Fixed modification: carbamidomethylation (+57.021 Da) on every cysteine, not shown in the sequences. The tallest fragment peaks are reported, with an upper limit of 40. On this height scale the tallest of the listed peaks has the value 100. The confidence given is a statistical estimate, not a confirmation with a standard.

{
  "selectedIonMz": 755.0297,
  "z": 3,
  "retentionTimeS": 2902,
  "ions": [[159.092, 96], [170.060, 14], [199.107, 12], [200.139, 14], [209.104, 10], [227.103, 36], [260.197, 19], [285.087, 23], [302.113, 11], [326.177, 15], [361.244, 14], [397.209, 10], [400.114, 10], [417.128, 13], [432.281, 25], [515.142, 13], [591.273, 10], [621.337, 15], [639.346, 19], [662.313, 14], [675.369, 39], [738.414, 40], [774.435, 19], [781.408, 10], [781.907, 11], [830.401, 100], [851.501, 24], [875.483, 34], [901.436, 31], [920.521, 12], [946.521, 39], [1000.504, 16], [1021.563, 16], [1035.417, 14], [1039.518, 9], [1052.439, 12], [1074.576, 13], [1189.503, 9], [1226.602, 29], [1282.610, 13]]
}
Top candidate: WDDDAVHAAAHQATVGADATLK (confidence 99%)
Modified residues: none
Precursor mass error: +0.3 ppm
Matched intensity: 41%
Cleavages seen: 11 of 21
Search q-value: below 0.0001
Precursor neutral mass: 2262.067 Da
Order not shown by the fragments: W1-D2, D3-V6, H7-A10, G16-D18, L21-K22
Ion assignments:
| m/z | ion |
|---|---|
| 159.09 | imm(W) |
| 260.20 | y2 |
| 302.11 | b2 |
| 361.24 | y3 |
| 417.13 | internal DDDA |
| 432.28 | y4 |
| 675.37 | y7 |
| 774.44 | y8 |
| 781.41 | y16++ |
| 781.91 | y16++ M+1 |
| 875.48 | y9 |
| 946.52 | y10 |
| 1052.44 | b10 |
| 1074.58 | y11 |
| 1189.50 | b11 |
Another precursor seems to contribute: TSHITVVLSTPEVAPAAAGDSNK, 3+, precursor 755.73. Ions: y6 591.27, b6 639.35, y7 662.31, b7 738.41, y9 830.40, b8 851.50, y10 901.44, y11 1000.50, y13 1226.60

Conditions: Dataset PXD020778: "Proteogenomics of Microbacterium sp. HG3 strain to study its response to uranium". Sample: Microbacterium sp. Sample conditions: strain: HG3. Digestion: trypsin. MS instrument: Q Exactive HF.